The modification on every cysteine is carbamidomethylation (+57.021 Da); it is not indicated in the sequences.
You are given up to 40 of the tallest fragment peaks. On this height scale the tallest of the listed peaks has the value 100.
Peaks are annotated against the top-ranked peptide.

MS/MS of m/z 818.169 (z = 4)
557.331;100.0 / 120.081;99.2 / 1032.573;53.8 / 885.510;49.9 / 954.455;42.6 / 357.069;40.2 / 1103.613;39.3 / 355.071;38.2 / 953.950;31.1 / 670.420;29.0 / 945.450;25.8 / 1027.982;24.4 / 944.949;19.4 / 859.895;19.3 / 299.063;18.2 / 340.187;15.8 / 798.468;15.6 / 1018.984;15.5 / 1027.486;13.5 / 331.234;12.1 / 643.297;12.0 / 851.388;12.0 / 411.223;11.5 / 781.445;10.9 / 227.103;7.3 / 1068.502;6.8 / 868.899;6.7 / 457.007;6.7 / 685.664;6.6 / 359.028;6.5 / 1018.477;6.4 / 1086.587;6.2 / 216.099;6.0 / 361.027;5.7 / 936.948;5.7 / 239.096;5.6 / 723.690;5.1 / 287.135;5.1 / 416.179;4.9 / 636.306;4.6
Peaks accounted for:
y3 +LAK	331.234
y5 +PE	557.331
y6 +I	670.420
y7 +Q	798.468
y8 +S	885.510
y9 +F	1032.573
y10 +A	1103.613
b3 +TGQ	287.135
b4 +E	416.179
b9	1068.502
b16²⁺	868.899
b18²⁺ +IG	953.950
b19²⁺ +F	1027.486
y7-NH3	781.445
y10-NH3	1086.587
b16-H2O²⁺	859.895
b18-H2O²⁺	944.949
b19-H2O²⁺	1018.477
int. SQ	216.099
int. PE	227.103
int. IPE	340.187
int. PELA	411.223
imm. F	120.081
b18-H2O²⁺ isotope	945.450
b18²⁺ isotope	954.455
b19²⁺ isotope	1027.982
Peptide: TGQEQVYYVGHSQGTTIGFIAFSQIPELAK
Confidence: 90%
Mods: none; Calculated mass: 3268.6404 Da; Explained intensity: 78%; Cleavages seen: 13 of 29; Protein: Lysosomal acid lipase/cholesteryl ester hydrolase (LIPA, P38571); Organism: Homo sapiens; Precursor neutral mass: 3268.647 Da; Stretches of unproven order: T1-Q3, Q5-V9, G10-T16, I17-G18, P26-E27, L28-K30

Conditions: The sample was sourced from Homo sapiens. Enzymatic digestion was performed using trypsin. Which fragmentation method? HCD.